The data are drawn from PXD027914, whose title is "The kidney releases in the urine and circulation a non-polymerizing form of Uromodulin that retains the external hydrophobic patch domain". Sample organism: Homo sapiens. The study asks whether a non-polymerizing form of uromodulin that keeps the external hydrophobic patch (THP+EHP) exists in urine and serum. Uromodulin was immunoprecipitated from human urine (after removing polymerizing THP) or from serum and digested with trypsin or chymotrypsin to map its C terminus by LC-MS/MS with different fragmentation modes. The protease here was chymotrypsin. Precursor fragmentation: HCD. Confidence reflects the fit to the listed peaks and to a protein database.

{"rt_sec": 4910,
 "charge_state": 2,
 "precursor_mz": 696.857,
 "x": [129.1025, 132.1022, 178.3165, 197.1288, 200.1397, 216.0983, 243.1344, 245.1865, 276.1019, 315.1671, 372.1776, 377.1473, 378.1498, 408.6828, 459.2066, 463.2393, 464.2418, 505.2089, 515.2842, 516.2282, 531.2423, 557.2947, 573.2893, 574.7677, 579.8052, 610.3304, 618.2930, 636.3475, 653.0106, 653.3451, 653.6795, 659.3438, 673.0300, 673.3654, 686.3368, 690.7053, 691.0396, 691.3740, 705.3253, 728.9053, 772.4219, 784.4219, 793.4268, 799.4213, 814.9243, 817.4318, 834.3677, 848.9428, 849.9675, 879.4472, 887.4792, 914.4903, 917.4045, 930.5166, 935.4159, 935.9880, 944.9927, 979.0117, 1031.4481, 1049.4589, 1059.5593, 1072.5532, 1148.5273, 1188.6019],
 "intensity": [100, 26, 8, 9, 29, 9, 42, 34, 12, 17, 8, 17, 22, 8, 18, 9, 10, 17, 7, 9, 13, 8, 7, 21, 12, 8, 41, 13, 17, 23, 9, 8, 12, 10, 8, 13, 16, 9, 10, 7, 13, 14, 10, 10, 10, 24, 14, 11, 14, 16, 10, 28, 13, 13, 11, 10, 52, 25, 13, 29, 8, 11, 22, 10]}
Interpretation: M(+15.99)QTQISETNVIL
Confidence: confident
Modifications: oxidation on M1 | Chemical formula: C58H101N15O22S | Theoretical neutral mass: 1391.6966 Da | Bond coverage: 10 of 11 | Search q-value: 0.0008 | From protein: Keratin, type II cytoskeletal 1 (KRT1, P04264) | Location: 326-337 | Protein's organism: Homo sapiens | Neutral mass: 1391.699 Da
Annotation: 132.1022 -> y1, 245.1865 -> y2, 276.1019 -> b2, 315.1671 -> int. TNV, 377.1473 -> b3, 505.2089 -> b4, 618.2930 -> b5, 705.3253 -> b6, 834.3677 -> b7, 917.4045 -> b8-H2O, 935.4159 -> b8, 1031.4481 -> b9-H2O, 1049.4589 -> b9, 1148.5273 -> b10